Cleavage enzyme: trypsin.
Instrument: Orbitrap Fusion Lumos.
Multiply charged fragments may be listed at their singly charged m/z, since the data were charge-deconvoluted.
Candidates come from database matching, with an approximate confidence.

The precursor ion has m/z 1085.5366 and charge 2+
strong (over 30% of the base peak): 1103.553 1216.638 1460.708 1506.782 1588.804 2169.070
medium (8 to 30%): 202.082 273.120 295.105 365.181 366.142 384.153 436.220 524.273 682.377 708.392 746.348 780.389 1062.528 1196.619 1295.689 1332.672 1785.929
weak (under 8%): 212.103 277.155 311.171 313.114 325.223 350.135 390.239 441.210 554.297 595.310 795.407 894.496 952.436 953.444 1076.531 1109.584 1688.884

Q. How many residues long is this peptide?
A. Its length is 20 residues.

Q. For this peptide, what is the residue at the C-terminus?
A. Lysine, K.

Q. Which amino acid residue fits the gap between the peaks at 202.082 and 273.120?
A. The distance between the peaks is 71.038, which fits the residue mass of alanine (A), 71.037.

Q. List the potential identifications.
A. NSAYDLPNVSSQSVLAFTEK - very strong, 99%

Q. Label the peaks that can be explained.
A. 202.082 [b2]; 273.120 [b3]; 311.171 [int. PNV]; 350.135 [int. AYD]; 524.273 [y4]; 595.310 [y5]; 708.392 [y6]; 894.496 [y8]; 1076.531 [precursor-H2O++]; 1109.584 [y10]; 1196.619 [y11]; 1295.689 [y12]; 1506.782 [y14]

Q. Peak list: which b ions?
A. b2 and b3.

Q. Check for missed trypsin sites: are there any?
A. No missed cleavages.

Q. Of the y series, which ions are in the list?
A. y4, y5, y6, y8, y10, y11, y12 and y14.